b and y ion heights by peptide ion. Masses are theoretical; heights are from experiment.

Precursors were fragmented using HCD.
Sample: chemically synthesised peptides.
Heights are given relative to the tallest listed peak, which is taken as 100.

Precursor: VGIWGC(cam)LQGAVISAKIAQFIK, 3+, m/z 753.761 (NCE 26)
147.1128   4 <y1>
260.1969   3 <y2>
270.1812   10 <b3>
456.2605   17 <b4>
513.2820   3 <b5>
559.8502   2 <y10^2>
673.4138   8 <y13^2>
737.4431   16 <y14^2>
793.9850   13 <y15^2>
874.0004   26 <y16^2>
902.5111   100 <y17^2>
995.5508   63 <y18^2>
1005.6091   10 <y9>
1080.6035   7 <y20^2>
1118.6932   3 <y10>

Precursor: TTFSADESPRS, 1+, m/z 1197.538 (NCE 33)
359.2037   28 <y3>
446.2358   48 <y4>
575.2784   100 <y5>
690.3053   9 <y6>
1092.4956   10 <b10>

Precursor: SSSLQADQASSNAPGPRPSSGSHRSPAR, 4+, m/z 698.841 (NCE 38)
172.1080   10 <y3^2>
175.0713   14 <b2>
175.1190   25 <y1>
262.1034   22 <b3>
293.6746   2 <y5^2>
343.2088   5 <y3>
362.2041   4 <y6^2>
375.1874   9 <b4>
430.2408   7 <y4>
434.2308   2 <y8^2>
503.2460   3 <b5>
515.9379   14 <y15^3>
539.6170   8 <y16^3>
569.7892   11 <y11^2>
574.2831   2 <b6>
577.6313   9 <y17^3>
606.6420   21 <y18^3>
635.6526   61 <y19^3>
659.3317   64 <y20^3>
689.3101   2 <b7>
702.0179   81 <y21^3>
740.3602   84 <y22^3>
764.0392   100 <y23^3>
773.4033   13 <y15^2>
806.7254   33 <y24^3>
808.9218   4 <y16^2>
817.3849   7 <b25^3>
844.4201   5 <y25^3>
865.9433   8 <y17^2>
909.4594   12 <y18^2>
952.9753   19 <y19^2>
988.4939   14 <y20^2>
1035.4778   3 <b22^2>
1052.5232   4 <y21^2>

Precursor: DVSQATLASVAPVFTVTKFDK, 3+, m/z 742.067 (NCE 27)
147.1128   13 <y1>
215.1026   74 <b2>
302.1347   17 <b3>
493.2713   9 <y8^2>
501.2303   33 <b5>
591.3319   46 <y10^2>
602.2780   11 <b6>
626.8505   38 <y11^2>
676.3846   18 <y12^2>
715.3621   10 <b7>
719.9006   52 <y13^2>
737.4192   20 <y6>
755.4192   95 <y14^2>
811.9612   54 <y15^2>
838.4669   17 <y7>
862.4851   78 <y16^2>
898.0037   100 <y17^2>
962.0330   31 <y18^2>
985.5353   17 <y8>
1005.5490   67 <y19^2>
1181.6565   84 <y10>
1252.6936   42 <y11>
1438.7941   12 <y13>

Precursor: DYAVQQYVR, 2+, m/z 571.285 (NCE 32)
175.1190   18 <y1>
274.1874   9 <y2>
279.0975   100 <b2>
283.1583   1 <y4^2>
347.1876   4 <y5^2>
350.1347   64 <b3>
396.7218   2 <y6^2>
432.2403   1 <y7^2>
437.2507   14 <y3>
449.2031   4 <b4>
513.7720   1 <y8^2>
565.3093   27 <y4>
577.2617   1 <b5>
693.3679   75 <y5>
705.3203   1 <b6>
792.4363   44 <y6>
863.4734   54 <y7>
868.3835   1 <b7>
1026.5367   1 <y8>

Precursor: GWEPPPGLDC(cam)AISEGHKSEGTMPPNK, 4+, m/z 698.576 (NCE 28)
147.1128   4 <y1>
228.1343   2 <y4^2>
244.1080   60 <b2>
261.1557   3 <y2>
358.2085   2 <y3>
373.1506   11 <b3>
455.2613   15 <y4>
500.2367   4 <y14^3>
613.3033   3 <y11^2>
640.2966   4 <b18^3>
641.8141   9 <y12^2>
653.2963   3 <y18^3>
664.3090   4 <b6>
742.3490   20 <y21^3>
749.8514   18 <y14^2>
774.7000   49 <y22^3>
806.3934   9 <y15^2>
807.0508   100 <y23^3>
834.4145   4 <b8>
841.9120   5 <y16^2>
960.4455   8 <y9>
1113.0199   9 <y21^2>
1161.5463   5 <y22^2>

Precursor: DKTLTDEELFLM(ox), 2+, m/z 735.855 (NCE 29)
166.0532   100 <y1>
244.1292   4 <b2>
279.1373   78 <y2>
345.1768   3 <b3>
426.2057   23 <y3>
458.2609   6 <b4>
466.7140   1 <b8^2>
523.2560   2 <b9^2>
539.2898   5 <y4>
559.3086   4 <b5>
596.7902   2 <b10^2>
653.3323   1 <b11^2>
668.3324   2 <y5>
674.3356   5 <b6>
803.3781   4 <b7>
932.4207   12 <b8>
1013.4496   1 <y8>
1045.5048   22 <b9>
1192.5732   28 <b10>
1305.6572   12 <b11>

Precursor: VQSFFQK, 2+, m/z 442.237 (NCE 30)
147.1128   15 <y1>
228.1343   33 <b2>
275.1714   20 <y2>
285.1577   3 <y4^2>
315.1663   3 <b3>
392.7030   3 <y6^2>
422.2398   33 <y3>
569.3082   13 <y4>
656.3402   100 <y5>
737.3617   1 <b6>
784.3988   24 <y6>